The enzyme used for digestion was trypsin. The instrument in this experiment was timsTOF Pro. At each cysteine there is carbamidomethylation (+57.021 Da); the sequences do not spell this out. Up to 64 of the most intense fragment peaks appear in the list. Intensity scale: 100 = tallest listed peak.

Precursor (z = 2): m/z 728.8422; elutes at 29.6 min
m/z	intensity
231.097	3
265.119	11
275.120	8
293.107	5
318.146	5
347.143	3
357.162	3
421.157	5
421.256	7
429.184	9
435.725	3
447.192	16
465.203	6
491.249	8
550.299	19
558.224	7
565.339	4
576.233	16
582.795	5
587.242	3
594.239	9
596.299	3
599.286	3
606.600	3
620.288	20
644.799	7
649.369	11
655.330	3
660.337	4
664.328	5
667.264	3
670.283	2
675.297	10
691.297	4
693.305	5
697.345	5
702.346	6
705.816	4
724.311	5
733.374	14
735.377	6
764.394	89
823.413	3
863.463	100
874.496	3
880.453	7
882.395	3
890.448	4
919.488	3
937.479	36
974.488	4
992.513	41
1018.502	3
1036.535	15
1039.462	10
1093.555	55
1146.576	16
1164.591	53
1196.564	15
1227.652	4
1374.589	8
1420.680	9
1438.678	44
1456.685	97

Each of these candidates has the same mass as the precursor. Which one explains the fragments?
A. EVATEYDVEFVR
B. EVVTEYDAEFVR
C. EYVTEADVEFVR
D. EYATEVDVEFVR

Chosen: D (EYATEVDVEFVR). Series b and y, matched ions: 6 for A, 3 for B, 8 for C and 13 for D.

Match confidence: 0.90
What each peak is: 231.097 internal TE; 265.119 a2; 421.256 y3; 447.192 b4-H2O; 465.203 b4; 550.299 y4; 576.233 b5-H2O; 582.795 y10++; 594.239 b5; 649.369 y5; 655.330 y11-H2O++; 664.328 y11++; 675.297 b6-H2O; 693.305 b6; 764.394 y6; 863.463 y7; 974.488 y8-H2O; 992.513 y8; 1093.555 y9; 1146.576 y10-H2O; 1164.591 y10